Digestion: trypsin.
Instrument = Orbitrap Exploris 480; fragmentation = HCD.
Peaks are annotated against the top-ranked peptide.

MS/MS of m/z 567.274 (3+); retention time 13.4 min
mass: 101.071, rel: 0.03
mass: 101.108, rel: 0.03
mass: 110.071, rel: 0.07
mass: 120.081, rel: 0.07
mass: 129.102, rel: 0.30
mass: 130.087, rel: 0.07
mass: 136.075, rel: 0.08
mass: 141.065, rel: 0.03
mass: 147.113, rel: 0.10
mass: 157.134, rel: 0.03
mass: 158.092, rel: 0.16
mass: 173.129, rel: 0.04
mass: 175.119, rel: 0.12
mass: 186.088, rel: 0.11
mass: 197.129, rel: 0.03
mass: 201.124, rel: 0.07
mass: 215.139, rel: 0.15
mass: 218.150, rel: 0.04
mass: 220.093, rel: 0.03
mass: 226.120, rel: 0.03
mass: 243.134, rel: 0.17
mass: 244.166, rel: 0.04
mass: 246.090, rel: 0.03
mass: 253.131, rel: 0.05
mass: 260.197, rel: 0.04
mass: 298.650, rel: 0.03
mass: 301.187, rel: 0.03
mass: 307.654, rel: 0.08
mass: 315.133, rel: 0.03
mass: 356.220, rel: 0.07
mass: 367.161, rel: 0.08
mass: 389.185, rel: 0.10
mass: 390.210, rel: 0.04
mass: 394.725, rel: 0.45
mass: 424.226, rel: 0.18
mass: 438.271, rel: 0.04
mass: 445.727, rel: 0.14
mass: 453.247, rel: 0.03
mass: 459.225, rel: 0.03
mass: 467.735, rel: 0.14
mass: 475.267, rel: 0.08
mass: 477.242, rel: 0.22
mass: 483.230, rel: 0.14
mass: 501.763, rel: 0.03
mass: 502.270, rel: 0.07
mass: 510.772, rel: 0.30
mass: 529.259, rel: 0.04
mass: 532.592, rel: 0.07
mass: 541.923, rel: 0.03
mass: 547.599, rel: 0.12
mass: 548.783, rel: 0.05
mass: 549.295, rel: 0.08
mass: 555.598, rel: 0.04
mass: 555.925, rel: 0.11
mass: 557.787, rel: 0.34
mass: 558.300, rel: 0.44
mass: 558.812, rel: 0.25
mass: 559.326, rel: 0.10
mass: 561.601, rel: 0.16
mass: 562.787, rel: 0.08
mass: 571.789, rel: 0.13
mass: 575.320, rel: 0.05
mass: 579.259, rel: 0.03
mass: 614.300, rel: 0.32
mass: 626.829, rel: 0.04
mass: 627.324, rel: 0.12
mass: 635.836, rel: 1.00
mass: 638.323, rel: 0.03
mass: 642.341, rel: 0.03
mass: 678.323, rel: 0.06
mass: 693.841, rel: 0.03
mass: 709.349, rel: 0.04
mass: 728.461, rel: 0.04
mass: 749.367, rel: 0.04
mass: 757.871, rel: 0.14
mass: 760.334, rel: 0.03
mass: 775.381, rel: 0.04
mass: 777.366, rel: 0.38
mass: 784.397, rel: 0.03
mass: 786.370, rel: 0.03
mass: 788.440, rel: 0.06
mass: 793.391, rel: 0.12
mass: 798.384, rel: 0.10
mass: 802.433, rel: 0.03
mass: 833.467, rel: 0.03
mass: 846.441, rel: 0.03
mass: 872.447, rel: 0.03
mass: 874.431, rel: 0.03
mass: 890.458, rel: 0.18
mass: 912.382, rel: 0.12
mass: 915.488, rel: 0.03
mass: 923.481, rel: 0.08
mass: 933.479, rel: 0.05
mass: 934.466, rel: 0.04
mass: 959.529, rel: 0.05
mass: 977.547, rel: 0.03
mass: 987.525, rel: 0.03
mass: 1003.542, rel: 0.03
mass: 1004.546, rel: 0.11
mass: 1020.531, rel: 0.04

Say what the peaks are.
- y11++, 635.836
- y7++, 394.725
- b14++, 777.366
- y1-H2O, 129.102
- prec-NH3+++, 561.601
- a2, 158.092
- int. DPRN, 483.230
- y13++, 757.871
- y11-NH3++, 627.324
- b8, 912.382
- y14++, 793.391
- b2, 186.088
- y1, 147.113
- imm(F), 120.081
- y1-NH3, 130.087
- y7, 788.440
- y11-H2O++, 626.829
- y14+++, 529.259
- b3, 315.133
- imm(K), 101.108
- y3, 301.187

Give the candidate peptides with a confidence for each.
1. NAEDPRNDFRPSPGK, probability 90%